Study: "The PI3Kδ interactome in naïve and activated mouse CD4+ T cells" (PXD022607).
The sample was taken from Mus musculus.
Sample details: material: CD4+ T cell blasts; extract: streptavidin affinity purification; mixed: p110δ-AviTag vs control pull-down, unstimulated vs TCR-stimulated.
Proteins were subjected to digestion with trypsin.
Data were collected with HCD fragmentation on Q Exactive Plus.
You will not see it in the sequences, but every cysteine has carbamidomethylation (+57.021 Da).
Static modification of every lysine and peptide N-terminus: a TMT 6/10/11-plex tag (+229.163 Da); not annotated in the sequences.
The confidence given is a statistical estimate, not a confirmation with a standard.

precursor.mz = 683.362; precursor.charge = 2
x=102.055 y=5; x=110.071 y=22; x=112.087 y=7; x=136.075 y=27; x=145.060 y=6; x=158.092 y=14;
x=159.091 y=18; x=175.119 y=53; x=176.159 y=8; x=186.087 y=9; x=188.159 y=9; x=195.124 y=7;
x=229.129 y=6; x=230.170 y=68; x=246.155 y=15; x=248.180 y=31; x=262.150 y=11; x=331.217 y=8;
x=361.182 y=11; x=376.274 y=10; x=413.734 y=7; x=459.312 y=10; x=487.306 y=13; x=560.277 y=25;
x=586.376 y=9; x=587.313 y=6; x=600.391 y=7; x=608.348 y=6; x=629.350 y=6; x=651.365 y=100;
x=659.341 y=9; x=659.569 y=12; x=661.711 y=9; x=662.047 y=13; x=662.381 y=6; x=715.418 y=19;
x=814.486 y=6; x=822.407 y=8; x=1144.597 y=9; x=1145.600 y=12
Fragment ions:
651.365,p-CH4SO²⁺
230.170,intact tag
175.119,y1
715.418,b5
158.092,y1-NH3
487.306,b3
459.312,a3
586.376,b4
331.217,b1
112.087,R-NH3 immonium
587.313,y5-CH4SO
814.486,b6
102.055,E immonium
Proposed sequence: TGVVEVTM[Oxidation]ER (almost certain, 99%)
Modifications: oxidation on M8
Calculated monoisotopic mass: 1364.7173 Da
Bond coverage: 6 of 9
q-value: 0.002
Measured neutral mass: 1364.709 Da